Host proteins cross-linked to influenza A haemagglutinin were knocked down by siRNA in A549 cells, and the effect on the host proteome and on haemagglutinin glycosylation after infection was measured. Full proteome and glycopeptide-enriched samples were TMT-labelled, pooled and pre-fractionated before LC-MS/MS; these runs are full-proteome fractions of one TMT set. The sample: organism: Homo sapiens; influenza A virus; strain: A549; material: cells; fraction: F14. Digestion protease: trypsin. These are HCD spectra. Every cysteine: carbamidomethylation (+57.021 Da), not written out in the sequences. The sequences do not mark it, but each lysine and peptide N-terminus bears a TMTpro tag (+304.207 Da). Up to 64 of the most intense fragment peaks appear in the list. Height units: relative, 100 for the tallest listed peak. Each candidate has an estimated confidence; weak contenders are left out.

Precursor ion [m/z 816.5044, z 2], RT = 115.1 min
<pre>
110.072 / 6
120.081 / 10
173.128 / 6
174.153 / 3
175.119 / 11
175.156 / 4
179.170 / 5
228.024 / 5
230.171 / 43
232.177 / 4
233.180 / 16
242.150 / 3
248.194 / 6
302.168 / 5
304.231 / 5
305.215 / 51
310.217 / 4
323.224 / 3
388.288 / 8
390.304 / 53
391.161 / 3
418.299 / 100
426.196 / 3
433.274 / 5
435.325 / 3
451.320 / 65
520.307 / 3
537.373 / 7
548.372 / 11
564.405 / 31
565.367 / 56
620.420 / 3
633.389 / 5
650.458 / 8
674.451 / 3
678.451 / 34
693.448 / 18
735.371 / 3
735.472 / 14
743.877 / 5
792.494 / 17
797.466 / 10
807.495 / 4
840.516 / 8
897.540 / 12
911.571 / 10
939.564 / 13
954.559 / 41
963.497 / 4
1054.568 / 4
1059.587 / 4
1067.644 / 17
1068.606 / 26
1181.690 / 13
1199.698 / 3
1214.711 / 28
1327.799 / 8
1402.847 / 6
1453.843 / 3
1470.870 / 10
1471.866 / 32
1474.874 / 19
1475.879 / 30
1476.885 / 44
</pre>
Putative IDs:
1. IFLGGFELK: very high
PTMs: only the fixed ones | Elemental formula: C67[13C]14H128N12[15N]4O18 | Monoisotopic mass: 1630.9944 Da | Precursor error: -0.1 ppm | Protein match: Mucin-5AC (MUC5AC, P98088) | Order not shown by the fragments: none
Annotation: 120.081: immonium F, 305.215: whole tag, 390.304: a1, 391.161: GGFE internal, 418.299: b1, 451.320: y1, 537.373: a2, 564.405: y2, 565.367: b2, 650.458: a3, 678.451: b3, 693.448: y3, 735.472: b4, 792.494: b5, 807.495: precursor-H2O(2+), 840.516: y4, 897.540: y5, 911.571: a6, 939.564: b6, 954.559: y6, 1067.644: y7, 1068.606: b7, 1181.690: b8, 1214.711: y8